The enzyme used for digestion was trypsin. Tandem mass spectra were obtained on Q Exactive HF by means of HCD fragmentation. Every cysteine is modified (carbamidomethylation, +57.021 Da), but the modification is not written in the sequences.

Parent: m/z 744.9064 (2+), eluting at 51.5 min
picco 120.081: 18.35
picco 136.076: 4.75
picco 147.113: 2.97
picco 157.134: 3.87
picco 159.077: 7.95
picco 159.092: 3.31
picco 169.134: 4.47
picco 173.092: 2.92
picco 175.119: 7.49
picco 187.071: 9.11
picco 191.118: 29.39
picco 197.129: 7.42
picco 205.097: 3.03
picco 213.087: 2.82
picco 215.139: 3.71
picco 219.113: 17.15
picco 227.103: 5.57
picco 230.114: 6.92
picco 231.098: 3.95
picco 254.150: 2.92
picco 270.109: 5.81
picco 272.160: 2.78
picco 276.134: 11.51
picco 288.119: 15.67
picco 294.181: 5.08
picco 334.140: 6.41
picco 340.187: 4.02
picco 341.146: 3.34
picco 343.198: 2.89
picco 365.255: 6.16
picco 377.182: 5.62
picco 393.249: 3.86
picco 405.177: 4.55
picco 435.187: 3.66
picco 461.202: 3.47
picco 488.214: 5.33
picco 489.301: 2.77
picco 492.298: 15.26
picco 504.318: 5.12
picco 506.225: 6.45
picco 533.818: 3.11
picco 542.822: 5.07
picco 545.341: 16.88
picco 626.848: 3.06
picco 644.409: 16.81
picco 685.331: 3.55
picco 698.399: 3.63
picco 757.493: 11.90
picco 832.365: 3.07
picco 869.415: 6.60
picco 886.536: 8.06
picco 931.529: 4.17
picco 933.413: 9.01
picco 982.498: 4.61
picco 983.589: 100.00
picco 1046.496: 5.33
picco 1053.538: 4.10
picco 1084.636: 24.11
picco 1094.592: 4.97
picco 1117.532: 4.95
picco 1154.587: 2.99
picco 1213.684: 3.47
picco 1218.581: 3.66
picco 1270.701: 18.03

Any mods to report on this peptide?
None to report.

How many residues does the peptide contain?
14 residues.

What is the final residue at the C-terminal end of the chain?
R, arginine.

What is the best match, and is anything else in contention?
AFGETPEIVGTLVR
Match confidence: 99%
Alternative assignments: none

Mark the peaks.
120.081	imm F
159.077	internal GT
175.119	y1
187.071	internal GE
191.118	a2
197.129	internal TL-H2O
205.097	internal FG
213.087	internal ET-H2O
215.139	internal TL
219.113	b2
227.103	internal PE
231.098	internal ET
254.150	internal GTL-H2O
270.109	internal GET-H2O
272.160	internal GTL
276.134	b3
288.119	internal GET
334.140	internal FGE
340.187	internal PEI
377.182	a4
405.177	b4
435.187	internal FGET
488.214	b5-H2O
492.298	y9²⁺
506.225	b5
533.818	y10-H2O²⁺
542.822	y10²⁺
545.341	y5
626.848	y12-H2O²⁺
644.409	y6
757.493	y7
886.536	y8
983.589	y9
1084.636	y10
1213.684	y11
1270.701	y12